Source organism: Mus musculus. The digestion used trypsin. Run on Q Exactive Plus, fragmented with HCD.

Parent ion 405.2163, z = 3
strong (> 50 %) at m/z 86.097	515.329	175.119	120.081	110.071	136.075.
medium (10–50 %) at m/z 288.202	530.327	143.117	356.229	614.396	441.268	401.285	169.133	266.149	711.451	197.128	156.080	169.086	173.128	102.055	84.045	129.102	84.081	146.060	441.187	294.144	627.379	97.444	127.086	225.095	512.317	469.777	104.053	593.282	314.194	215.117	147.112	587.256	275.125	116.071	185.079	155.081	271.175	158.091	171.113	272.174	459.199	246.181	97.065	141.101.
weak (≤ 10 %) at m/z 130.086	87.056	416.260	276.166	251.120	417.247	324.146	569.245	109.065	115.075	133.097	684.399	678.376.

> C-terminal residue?
Arginine, R.

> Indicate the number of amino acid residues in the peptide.
It contains 11 residues.

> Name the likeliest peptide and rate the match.
HSFSAGPELLR
Est. probability: 0.99

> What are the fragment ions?
Imm-E-H2O	84.045
Imm-L/I	86.097
Imm-E	102.055
Imm-H	110.071
Imm-F	120.081
y1-NH3	158.091
y1	175.119
b2	225.095
y2-NH3	271.175
y2	288.202
y5^2	314.194
y3	401.285
b4-H2O	441.187
b4	459.199
y4-H2O	512.317
y4	530.327
b6-H2O	569.245
b6	587.256
y5	627.379
y6	684.399

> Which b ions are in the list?
b2, b4 and b6.

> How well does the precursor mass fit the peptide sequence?
The calculated value is m/z 405.2157, and the resulting error is +1.6 ppm.